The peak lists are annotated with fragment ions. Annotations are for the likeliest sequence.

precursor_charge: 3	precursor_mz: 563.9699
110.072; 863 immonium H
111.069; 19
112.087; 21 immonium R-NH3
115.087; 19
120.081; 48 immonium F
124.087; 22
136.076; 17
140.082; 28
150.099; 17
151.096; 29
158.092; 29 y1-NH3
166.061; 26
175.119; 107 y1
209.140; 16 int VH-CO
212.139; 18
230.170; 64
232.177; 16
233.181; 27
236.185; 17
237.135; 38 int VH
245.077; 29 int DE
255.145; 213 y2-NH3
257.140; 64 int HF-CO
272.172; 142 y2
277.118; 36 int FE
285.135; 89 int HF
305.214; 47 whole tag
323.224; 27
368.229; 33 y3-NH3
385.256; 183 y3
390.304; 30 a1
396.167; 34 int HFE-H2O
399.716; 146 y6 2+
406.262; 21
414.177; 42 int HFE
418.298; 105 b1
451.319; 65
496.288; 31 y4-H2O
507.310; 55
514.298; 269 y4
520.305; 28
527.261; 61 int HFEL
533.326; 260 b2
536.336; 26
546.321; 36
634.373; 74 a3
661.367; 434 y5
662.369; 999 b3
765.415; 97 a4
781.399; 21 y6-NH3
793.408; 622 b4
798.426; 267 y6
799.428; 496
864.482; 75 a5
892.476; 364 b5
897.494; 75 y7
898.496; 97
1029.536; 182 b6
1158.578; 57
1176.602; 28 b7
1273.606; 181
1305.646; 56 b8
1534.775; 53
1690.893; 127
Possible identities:
* [TMTpro]-IDEMVHFELPR (very strong, 99%)
PTMs: a TMTpro tag on the N-terminus
Monoisotopic mass: 1688.8881 Da
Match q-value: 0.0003
Source protein: ATPase family AAA domain-containing protein 3A (ATAD3A, A0A9F5ILT0)
Position in protein: 299-309
Protein's organism: Python bivittatus
Observed mass: 1688.888 Da

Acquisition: Organism: Python bivittatus. Digestion protease: trypsin. Instrument used: Q Exactive HF-X. Fragment peaks have been charge-reduced to 1+ wherever their charge could be determined.